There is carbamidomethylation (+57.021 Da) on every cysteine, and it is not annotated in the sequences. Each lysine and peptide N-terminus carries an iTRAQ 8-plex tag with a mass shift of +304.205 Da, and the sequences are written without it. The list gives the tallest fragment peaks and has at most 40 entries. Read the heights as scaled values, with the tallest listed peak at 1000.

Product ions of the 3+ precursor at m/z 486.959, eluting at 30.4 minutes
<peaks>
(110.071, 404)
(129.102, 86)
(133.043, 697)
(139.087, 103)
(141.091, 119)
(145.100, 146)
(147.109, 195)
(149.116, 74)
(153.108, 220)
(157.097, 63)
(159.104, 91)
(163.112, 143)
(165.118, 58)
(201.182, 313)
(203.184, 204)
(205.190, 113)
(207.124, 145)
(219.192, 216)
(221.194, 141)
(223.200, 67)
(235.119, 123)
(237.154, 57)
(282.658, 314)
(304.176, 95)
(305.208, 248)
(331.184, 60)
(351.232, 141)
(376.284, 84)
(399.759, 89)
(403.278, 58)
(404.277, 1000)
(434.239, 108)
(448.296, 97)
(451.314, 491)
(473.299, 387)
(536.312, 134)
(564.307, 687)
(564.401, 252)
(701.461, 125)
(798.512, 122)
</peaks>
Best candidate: VCPPHLK
How sure: high, 99%
Modifications: only the fixed ones
Formula: C52[13C]14H111N17[15N]2O15S
Matched intensity: 56%
Labelled peaks:
b1 404.277
immonium C(cam) 133.043
b2 564.307
y1 451.314
immonium H 110.071
y2 564.401
internal PH-CO 207.124
y3 2+ 351.232
a2 536.312
y3 701.461
internal PH 235.119
y4 798.512
y5 2+ 448.296
y4 2+ 399.759
a1 376.284

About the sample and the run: Organism of origin: Capra hircus. Sample details: strain: Anhui white goat; material: ovary; itraq mix: prepubertal and pubertal ovaries. The digestion used trypsin. The spectra were recorded on Q Exactive HF.